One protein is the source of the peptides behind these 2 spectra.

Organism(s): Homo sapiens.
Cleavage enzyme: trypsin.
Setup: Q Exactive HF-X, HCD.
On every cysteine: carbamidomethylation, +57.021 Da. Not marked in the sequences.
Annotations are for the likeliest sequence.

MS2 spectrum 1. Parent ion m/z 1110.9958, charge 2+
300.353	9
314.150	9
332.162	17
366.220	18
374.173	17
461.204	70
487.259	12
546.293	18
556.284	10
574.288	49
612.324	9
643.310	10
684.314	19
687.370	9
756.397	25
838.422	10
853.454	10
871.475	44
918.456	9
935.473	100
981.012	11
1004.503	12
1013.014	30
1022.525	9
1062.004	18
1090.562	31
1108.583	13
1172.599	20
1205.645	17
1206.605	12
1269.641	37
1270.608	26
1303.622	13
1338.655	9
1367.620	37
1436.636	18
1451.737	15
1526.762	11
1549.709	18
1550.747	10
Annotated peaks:
mz,ion
366.220,y3+
612.324,y5+
838.422,y7+
935.473,y8+
1367.620,y12+
684.314,y12++
332.162,b3+
461.204,b4+
574.288,b5+
687.370,b6+
871.475,y8-CH4SO+
1004.503,y9-H3PO4+
1269.641,y12-H3PO4+
1303.622,y12-CH4SO+
1436.636,y13-H3PO4+
1549.709,y14-H3PO4+
314.150,b3-H2O+
756.397,b7-H3PO4+
853.454,b8-H3PO4+
546.293,a5+
1062.004,precursor-H3PO4++
374.173,internal-PFE
487.259,internal-PFEI
Candidates:
1. SPFEIIS[Phospho]PPAS[Phospho]PPEM[Oxidation]VGQR[Label:13C(6)]: firm

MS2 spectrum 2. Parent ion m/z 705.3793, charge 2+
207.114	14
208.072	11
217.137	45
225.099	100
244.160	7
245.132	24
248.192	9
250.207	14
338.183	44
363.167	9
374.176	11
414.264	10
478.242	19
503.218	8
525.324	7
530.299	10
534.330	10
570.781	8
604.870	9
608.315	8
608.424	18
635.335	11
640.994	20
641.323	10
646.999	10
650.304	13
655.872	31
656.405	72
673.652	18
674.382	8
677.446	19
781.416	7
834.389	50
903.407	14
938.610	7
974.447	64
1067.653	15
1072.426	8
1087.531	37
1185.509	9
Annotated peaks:
mz,ion
250.207,y2+
608.424,y5+
245.132,b2+
374.176,b3+
503.218,b4+
635.335,b5+
677.446,y6-H3PO4+
938.610,y8-H3PO4+
1067.653,y9-H3PO4+
534.330,y9-H3PO4++
217.137,a2+
Candidates:
1. MLEEK[Label:2H(4)]S[Phospho]PEK[Label:2H(4)]VK[Label:2H(4)]: firm

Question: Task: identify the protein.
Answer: Microtubule-associated protein 1A (MAP1A, P78559).